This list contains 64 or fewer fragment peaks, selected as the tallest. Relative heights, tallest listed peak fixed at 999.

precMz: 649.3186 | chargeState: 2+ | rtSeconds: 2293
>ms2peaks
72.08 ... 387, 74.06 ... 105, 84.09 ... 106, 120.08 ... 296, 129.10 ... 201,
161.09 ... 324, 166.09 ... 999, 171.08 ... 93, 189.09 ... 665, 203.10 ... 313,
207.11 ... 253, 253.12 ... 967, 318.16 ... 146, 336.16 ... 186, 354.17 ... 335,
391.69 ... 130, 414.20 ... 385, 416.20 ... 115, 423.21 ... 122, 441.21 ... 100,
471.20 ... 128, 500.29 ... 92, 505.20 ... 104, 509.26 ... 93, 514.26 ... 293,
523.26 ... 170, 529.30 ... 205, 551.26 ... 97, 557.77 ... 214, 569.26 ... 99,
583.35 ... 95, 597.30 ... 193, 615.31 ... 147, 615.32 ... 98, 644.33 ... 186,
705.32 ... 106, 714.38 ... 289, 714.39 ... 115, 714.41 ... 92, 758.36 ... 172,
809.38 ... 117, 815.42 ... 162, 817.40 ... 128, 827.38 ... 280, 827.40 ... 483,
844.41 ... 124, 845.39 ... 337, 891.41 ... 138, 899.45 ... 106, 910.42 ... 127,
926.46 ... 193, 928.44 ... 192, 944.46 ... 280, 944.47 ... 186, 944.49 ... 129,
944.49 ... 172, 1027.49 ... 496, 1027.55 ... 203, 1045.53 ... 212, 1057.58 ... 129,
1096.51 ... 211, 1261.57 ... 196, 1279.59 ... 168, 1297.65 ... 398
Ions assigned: 166.09 is y1, 253.12 is y2, 354.17 is y3, 529.30 is b5, 644.33 is b6, 758.36 is b7, 845.39 is b8, 423.21 is b8^2, 944.47 is b9, 1045.53 is b10, 523.26 is b10^2, 336.16 is y3-H2O, 827.40 is b8-H2O, 414.20 is b8-H2O^2, 926.46 is b9-H2O, 1027.49 is b10-H2O, 514.26 is b10-H2O^2, 557.77 is b11-H2O^2, 203.10 is a2, 817.40 is a8, 161.09 is int TS-CO, 171.08 is int TS-H2O, 189.09 is int TS, 72.08 is immonium V, 120.08 is immonium F
Top candidate: TEKGLDNSVTSF
Confidence: 99%
PTMs: none
Formula: C55H88N14O22
Explained intensity: 58%
Bond coverage: 7 of 11
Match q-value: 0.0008
Protein match: DNA polymerase zeta catalytic subunit (REV3L, O60673)
Position in protein: 606-617
Measured neutral mass: 1296.623 Da

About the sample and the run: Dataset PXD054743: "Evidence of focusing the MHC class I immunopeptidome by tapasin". The sample is from Homo sapiens. Conditions of this sample: strain: LCL 721.220; material: B-lymphoblast cell line; genotype: HLA-B*44:05 with tapasin; extract: MHC class I immunoaffinity purified peptides, acid eluted; fraction: 4. Measurement was carried out with no protease digestion. The mass spectrometer was TripleTOF 5600.